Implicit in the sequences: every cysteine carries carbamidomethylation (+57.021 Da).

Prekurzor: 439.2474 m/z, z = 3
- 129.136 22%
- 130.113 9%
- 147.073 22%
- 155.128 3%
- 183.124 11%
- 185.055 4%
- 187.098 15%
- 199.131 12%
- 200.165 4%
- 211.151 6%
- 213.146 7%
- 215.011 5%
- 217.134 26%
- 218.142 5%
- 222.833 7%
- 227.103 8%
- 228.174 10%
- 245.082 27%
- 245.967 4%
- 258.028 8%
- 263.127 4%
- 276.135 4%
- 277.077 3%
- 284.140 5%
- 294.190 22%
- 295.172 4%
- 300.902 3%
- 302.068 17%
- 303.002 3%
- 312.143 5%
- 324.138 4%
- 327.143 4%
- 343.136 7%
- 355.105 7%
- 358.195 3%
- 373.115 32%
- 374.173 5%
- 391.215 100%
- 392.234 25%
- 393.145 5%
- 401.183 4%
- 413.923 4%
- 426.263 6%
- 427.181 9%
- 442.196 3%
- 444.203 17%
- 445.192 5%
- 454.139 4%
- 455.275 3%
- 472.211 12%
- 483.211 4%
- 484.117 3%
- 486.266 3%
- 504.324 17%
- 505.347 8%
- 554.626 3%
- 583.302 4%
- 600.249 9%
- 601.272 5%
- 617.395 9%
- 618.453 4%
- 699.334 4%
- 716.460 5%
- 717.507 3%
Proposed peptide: AGEDVQVLIPFK (high)
PTMs: none | Calculated mass: 1314.7184 Da | Error: +1.5 ppm | Intensity explained: 12% | Bonds covered: 5 of 11 | Protein match: Titin (TTN, Q8WZ42) | Position in protein: 28212-28223 | Neutral mass: 1314.720 Da
Ion assignments:
* 294.190 = y2
* 504.324 = y4
* 617.395 = y5
* 716.460 = y6
* 472.211 = b5
* 600.249 = b6
* 699.334 = b7

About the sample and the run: This sample is of Homo sapiens origin. The sample: material: endomyocardial biopsy, amyloid-rich microdissected area; clinical group: cardiac amyloidosis; extract: S-Trap tryptic digest. Enzymatic digestion was performed using trypsin. Fragmentation was carried out by HCD, with Orbitrap Fusion as the instrument.